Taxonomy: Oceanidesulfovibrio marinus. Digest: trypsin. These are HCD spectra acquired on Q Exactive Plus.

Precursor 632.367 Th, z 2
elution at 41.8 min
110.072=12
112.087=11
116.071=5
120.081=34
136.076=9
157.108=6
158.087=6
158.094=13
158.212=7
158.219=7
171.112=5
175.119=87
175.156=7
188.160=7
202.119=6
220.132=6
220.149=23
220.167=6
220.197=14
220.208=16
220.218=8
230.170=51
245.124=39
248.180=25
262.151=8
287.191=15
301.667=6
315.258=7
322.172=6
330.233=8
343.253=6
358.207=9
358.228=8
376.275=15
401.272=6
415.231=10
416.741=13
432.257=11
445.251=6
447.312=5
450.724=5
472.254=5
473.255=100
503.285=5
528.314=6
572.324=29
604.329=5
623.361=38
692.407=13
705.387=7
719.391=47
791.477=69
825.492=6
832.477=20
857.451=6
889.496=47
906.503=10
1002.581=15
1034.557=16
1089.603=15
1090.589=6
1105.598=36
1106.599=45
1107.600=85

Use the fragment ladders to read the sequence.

The 2+ precursor at m/z 632.367 corresponds to a neutral mass of 1262.719 Da.

The y series is read from the C-terminus and starts from water plus a proton (19.018):
y1 175.119: +156.101 = R
y2 262.151: +87.032 = S
y4 432.257: +170.106 = a gap consistent with A + V, or G + L/I
y6 692.407: +260.150 = a gap consistent with F + L/I
y7 791.477: +99.070 = V
y8 906.503: +115.026 = D
The gap from the last y ion to the whole peptide (MH+) is 357.22, which corresponds to a gap consistent with Q, or A + G, after taking off the terminal +229.16

The b series is read from the N-terminus and starts from a proton (1.007):
b1 287.191: +286.184 = G with the terminal +229.16
b2 358.228: +71.037 = A
b3 473.255: +115.027 = D
b4 572.324: +99.069 = V
b5 719.391: +147.067 = F
b6 832.477: +113.086 = L/I
b7 889.496: +57.019 = G
b8 1002.581: +113.085 = L/I
b9 1089.603: +87.022 = S
Mass difference, last b ion to MH+ minus H2O: 156.11 = R

The match is the peptide [+229.1629]-GADVFLGLSR. Its calculated mass is 1262.719 Da. The masses do not tell L from I, so that choice is not read from the ladders.

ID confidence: 99%
Assignments: 175.12 (y_1); 262.15 (y_2); 432.26 (y_4); 692.41 (y_6); 791.48 (y_7); 906.50 (y_8); 287.19 (b_1); 358.23 (b_2); 473.26 (b_3); 572.32 (b_4); 719.39 (b_5); 832.48 (b_6); 889.50 (b_7); 1002.58 (b_8); 1089.60 (b_9); 157.11 (y_1-18); 158.09 (y_1-17); 245.12 (y_2-17); 358.21 (y_3-17); 415.23 (y_4-17); 528.31 (y_5-17); 330.23 (a_2); 623.36 (parent-18(2+)); 171.11 (internal-LG); 112.09 (R-17 immonium); 120.08 (F immonium); 230.17 (tag ion)